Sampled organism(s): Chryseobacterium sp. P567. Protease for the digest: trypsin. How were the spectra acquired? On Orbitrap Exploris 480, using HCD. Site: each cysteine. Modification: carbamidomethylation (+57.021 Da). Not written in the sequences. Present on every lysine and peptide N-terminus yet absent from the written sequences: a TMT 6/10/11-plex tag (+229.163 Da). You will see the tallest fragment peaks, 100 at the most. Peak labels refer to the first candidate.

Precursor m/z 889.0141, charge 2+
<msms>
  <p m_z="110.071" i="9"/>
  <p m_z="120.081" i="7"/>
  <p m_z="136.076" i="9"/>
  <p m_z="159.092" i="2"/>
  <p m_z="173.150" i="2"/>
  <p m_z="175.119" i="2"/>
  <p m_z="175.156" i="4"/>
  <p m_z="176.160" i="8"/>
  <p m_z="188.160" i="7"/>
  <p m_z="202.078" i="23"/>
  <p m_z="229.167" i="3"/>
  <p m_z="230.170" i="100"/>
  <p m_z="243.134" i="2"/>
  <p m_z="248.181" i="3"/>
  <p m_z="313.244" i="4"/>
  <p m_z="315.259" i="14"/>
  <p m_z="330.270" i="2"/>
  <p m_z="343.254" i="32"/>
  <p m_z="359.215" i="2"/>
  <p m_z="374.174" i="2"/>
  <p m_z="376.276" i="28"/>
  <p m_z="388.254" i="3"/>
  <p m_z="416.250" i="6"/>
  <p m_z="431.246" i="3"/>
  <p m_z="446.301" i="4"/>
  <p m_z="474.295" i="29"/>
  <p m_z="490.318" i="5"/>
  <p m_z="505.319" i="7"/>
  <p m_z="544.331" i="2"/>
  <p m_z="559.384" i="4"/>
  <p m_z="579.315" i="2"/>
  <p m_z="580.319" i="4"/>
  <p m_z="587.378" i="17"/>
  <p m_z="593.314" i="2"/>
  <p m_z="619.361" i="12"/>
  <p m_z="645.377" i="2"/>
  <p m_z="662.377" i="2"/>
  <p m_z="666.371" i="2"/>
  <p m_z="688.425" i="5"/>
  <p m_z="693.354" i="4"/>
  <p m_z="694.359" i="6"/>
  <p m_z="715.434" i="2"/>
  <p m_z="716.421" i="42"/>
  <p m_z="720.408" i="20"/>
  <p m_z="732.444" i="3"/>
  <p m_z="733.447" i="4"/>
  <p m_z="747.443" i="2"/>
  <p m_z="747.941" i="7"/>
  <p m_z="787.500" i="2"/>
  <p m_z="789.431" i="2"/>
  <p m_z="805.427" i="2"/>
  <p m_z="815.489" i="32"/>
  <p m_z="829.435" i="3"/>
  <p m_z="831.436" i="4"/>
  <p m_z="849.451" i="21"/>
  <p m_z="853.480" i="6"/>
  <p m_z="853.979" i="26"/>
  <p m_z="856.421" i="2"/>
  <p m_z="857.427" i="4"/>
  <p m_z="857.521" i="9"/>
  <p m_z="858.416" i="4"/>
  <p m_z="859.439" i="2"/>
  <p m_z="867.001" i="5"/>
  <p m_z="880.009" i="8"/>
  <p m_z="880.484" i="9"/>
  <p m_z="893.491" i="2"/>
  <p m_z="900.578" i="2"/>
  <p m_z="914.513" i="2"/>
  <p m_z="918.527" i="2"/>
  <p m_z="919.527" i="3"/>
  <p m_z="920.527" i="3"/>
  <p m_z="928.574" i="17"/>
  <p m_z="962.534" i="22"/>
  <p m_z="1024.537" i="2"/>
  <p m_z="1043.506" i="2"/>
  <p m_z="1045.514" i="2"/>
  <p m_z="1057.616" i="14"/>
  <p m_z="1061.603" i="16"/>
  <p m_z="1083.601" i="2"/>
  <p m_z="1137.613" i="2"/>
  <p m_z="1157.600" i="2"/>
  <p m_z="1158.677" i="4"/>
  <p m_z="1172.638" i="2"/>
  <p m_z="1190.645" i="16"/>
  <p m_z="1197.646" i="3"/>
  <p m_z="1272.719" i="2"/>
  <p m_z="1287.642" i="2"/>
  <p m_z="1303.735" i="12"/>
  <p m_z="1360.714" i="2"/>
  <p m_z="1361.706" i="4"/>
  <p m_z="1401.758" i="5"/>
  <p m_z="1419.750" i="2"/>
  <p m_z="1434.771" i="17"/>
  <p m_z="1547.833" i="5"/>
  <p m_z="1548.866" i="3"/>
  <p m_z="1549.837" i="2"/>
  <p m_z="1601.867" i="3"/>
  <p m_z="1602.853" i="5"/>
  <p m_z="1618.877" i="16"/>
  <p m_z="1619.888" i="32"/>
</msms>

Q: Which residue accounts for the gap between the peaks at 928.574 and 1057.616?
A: A residue mass of 129.043, that of glutamate (E), matches the observed gap of 129.042.

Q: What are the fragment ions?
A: y1 at 376.276 | y2 at 505.319 | y3 at 619.361 | y4 at 720.408 | y5 at 849.451 | y6 at 962.534 | y7 at 1061.603 | y8 at 1190.645 | y9 at 1303.735 | y10 at 1434.771 | b1 at 343.254 | b2 at 474.295 | b3 at 587.378 | b4 at 716.421 | b5 at 815.489 | b6 at 928.574 | b7 at 1057.616 | b10 at 1401.758 | y5-H2O at 831.436 | y8-H2O at 1172.638 | a1 at 315.259 | a2 at 446.301 | a3 at 559.384 | a4 at 688.425 | a5 at 787.500 | a6 at 900.578 | prec-H2O++ at 880.009 | int LE at 243.134 | int MLE at 374.174 | intact tag at 230.170

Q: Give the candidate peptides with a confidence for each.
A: LMLEVIETNEK
Confidence in the match: confident, 99%
Probably co-isolated: WYNYWLENK (2+, m/z 887.47): y2 at 490.318 | b2 at 579.315 | b3 at 693.354 | y4 at 732.444 | b4 at 856.421 | y5 at 918.527